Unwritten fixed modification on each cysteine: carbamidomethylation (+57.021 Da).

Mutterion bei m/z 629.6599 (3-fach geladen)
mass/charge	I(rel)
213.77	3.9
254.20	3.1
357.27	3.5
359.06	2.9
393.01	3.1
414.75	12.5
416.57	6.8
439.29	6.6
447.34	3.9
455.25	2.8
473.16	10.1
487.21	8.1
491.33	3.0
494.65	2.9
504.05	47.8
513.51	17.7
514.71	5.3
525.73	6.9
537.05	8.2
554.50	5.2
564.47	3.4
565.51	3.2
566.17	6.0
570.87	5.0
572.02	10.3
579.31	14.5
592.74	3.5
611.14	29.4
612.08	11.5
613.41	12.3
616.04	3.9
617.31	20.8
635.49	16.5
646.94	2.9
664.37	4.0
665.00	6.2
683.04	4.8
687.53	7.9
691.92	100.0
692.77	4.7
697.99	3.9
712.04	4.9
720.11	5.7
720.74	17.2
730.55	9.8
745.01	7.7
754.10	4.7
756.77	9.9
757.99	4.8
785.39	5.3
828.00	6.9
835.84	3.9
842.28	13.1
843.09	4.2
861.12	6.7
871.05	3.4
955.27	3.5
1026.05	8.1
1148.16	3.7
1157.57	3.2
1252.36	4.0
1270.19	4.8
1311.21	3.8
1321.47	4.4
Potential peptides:
1. QWDTTLPLAMIIGNEGK | 99%
PTMs: none | Calculated mass: 1885.9608 Da | Intensity explained: 42% | Cleavages seen: 6 of 16 | Protein match: 23S rRNA (Guanosine2251-2'-O)-methyltransferase (C8U37_11167, A0A2T5IJJ1) | Position in protein: 222-238 | Measured neutral mass: 1885.958 Da | Order not fixed by the main ion series: Q1-L6, P7-L8, G13-K17
Identified fragments:
504.05: y5
513.51: b9(2+)
572.02: y11(2+)
579.31: b10(2+)
617.31: y6
635.49: b11(2+)
691.92: b12(2+)
842.28: b7 or b15(2+)
955.27: b8
1157.57: b10

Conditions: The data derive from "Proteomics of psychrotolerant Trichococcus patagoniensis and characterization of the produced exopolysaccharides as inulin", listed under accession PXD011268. Organism: Trichococcus patagoniensis. The proteins had been digested by trypsin. Run on LTQ Orbitrap, fragmented with CID. MS2 resolution: low (0.5 m/z tolerance).